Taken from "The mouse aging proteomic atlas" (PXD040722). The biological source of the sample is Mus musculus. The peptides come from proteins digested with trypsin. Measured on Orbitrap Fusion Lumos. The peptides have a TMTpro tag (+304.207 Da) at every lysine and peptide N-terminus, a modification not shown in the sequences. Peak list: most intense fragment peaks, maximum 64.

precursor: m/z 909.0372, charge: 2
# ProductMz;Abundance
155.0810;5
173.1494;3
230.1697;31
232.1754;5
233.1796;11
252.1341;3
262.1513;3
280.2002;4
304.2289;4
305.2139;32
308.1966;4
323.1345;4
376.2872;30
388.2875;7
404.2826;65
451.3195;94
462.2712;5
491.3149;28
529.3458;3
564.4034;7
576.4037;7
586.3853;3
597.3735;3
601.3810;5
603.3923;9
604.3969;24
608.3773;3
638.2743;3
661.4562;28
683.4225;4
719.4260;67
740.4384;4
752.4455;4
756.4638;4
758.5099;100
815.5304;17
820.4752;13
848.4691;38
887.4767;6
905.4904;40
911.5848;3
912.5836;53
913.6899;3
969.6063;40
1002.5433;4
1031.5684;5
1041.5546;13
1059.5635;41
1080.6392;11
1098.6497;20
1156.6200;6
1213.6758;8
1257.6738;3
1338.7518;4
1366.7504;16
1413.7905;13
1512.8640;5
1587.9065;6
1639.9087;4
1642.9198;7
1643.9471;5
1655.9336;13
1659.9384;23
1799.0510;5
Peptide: VSLDEGPGPPIK
How sure: very high
Alternatives: none close
PTMs: only the fixed ones
Elemental formula: C70[13C]14H139N15[15N]4O24
Calculated mass: 1816.0591 Da
Precursor error: +0.4 ppm
Matched intensity: 82%
From protein: Ubiquitin carboxyl-terminal hydrolase 9X (Usp9x, P70398)
Protein positions: 2208-2219
Protein's organism: Mus musculus
Observed mass: 1816.060 Da
Peptide ends: one end was not made by the enzyme
Order not fixed by the main ion series: none
Peak assignments:
| m/z | ion |
|---|---|
| 451.3195 | y1 |
| 564.4034 | y2 |
| 661.4562 | y3 |
| 758.5099 | y4 |
| 815.5304 | y5 |
| 912.5836 | y6 |
| 969.6063 | y7 |
| 1098.6497 | y8 |
| 1213.6758 | y9 |
| 1413.7905 | y11 |
| 404.2826 | b1 |
| 491.3149 | b2 |
| 604.3969 | b3 |
| 719.4260 | b4 |
| 848.4691 | b5 |
| 905.4904 | b6 |
| 1002.5433 | b7 |
| 1059.5635 | b8 |
| 1156.6200 | b9 |
| 1366.7504 | b11 |
| 1080.6392 | y8-H2O |
| 586.3853 | b3-H2O |
| 887.4767 | b6-H2O |
| 1041.5546 | b8-H2O |
| 376.2872 | a1 |
| 576.4037 | a3 |
| 820.4752 | a5 |
| 1031.5684 | a8 |
| 1338.7518 | a11 |
| 155.0810 | int. GP |
| 252.1341 | int. PGP |
| 308.1966 | int. PPI |
| 462.2712 | int. PGPPI |
| 305.2139 | tag ion |